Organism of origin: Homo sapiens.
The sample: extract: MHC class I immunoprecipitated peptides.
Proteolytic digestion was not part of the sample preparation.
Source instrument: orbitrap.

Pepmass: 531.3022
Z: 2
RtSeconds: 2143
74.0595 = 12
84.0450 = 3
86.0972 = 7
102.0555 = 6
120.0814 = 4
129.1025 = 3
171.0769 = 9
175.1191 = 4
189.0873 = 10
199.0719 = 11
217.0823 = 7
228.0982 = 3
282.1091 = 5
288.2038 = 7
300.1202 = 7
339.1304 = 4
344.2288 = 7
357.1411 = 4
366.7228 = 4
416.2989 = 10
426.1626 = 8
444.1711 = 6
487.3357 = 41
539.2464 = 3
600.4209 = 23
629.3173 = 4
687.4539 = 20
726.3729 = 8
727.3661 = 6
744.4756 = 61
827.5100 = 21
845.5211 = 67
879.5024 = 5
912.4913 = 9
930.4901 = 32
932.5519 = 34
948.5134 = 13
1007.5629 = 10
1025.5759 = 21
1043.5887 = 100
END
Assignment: ESTGSIAKRL
Estimated confidence: 99%
Formula: C44H80N14O16
Calculated mass: 1060.5877 Da
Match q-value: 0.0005
Measured neutral mass: 1060.590 Da
Ion assignments:
845.5211 y8+
744.4756 y7+
487.3357 y4+
932.5519 y9+
600.4209 y5+
827.5100 y8-H2O+
687.4539 y6+
74.0595 immonium T
199.0719 b2-H2O+
416.2989 y3+
189.0873 a2+
912.4913 b9-H2O+
288.2038 y2+
300.1202 b3-H2O+
86.0972 immonium L/I
217.0823 b2+
344.2288 y6++
444.1711 b5-H2O+
102.0555 a1+
357.1411 b4-H2O+
84.0450 immonium E-H2O